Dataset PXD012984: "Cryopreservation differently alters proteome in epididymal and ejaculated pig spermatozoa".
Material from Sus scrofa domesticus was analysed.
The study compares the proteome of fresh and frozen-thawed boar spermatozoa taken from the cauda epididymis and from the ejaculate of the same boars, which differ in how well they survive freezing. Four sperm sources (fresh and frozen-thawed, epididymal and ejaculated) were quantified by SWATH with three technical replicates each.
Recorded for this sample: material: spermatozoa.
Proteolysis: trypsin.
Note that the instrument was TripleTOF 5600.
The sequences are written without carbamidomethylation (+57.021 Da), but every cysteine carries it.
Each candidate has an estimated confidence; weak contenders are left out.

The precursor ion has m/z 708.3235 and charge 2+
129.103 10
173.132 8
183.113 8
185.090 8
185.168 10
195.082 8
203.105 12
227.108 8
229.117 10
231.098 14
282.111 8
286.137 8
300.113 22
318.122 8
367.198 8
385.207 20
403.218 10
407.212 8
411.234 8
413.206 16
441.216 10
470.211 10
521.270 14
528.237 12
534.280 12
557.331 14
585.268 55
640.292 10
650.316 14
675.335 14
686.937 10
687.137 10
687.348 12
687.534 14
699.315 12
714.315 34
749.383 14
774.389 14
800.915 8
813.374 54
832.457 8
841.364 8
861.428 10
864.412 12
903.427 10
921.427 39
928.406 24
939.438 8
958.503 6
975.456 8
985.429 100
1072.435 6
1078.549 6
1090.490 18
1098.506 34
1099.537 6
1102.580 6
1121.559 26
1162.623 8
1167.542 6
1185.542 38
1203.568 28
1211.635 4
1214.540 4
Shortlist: {"ETSLGDVEGSFM(+15.99)K": "confident"}
Elemental formula: C59H94N14O24S; Intensity explained: 56%; Bonds covered: 8 of 12; Neutral mass: 1414.632 Da
Fragment ions: 985.429 [y9]; 585.268 [y5]; 813.374 [y7]; 921.427 [y9-CH4SO]; 1185.542 [y11]; 1098.506 [y10]; 714.315 [y6]; 928.406 [y8]; 385.207 [internal-LGDV]; 413.206 [b4-H2O]; 231.098 [b2]; 749.383 [y7-CH4SO]; 521.270 [y5-CH4SO]; 650.316 [y6-CH4SO]; 699.315 [parent-H2O^2]; 864.412 [y8-CH4SO]; 203.105 [a2]; 129.103 [y1-H2O]; 441.216 [y3]; 229.117 [internal-VE]; 286.137 [internal-LGD]; 1167.542 [y11-H2O]